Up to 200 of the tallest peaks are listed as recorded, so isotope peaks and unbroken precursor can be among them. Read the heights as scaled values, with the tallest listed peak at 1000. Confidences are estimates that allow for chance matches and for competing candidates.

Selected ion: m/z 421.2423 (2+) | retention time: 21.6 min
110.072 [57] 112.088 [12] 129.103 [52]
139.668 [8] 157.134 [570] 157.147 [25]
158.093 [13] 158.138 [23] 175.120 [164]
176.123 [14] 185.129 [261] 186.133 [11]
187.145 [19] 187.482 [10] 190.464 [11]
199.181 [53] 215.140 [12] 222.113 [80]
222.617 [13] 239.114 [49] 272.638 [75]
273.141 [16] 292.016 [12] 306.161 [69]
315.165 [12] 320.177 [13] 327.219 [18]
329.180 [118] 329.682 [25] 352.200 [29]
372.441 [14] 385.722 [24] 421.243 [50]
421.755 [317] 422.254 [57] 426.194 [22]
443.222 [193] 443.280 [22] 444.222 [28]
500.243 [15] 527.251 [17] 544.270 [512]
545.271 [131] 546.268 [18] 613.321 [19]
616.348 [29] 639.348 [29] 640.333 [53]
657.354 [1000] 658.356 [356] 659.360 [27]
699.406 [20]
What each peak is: y1 (175.120) | y2 (306.161) | y3 (443.222) | y4 (544.270) | y4²⁺ (272.638) | y5 (657.354) | y5²⁺ (329.180) | y6²⁺ (385.722) | b2 (185.129) | y1-NH3 (158.093) | y3-NH3 (426.194) | y5-H2O (639.348) | y5-NH3 (640.333) | y5-H2O²⁺ (320.177) | a2 (157.134) | p²⁺ (421.243) | internal-LT-CO (187.145) | internal-LT (215.140) | internal-TH (239.114) | internal-LTH (352.200) | imm H (110.072) | imm R-NH3 (112.088) | a2 isotope (158.138) | y1 isotope (176.123) | b2 isotope (186.133) | y4²⁺ isotope (273.141) | y5²⁺ isotope (329.682) | y3 isotope (444.222) | y4 isotope (545.271) | y5 isotope (658.356) | y5 2nd isotope (659.360)
Candidate: AILTHMR, probability 99%
Formula: C36H64N12O9S
Precursor error: +7.2 ppm
Share of listed intensity explained: 83%
Observed mass: 840.470 Da

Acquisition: Species of origin: Homo sapiens. Protease for the digest: trypsin. The data were collected using HCD fragmentation.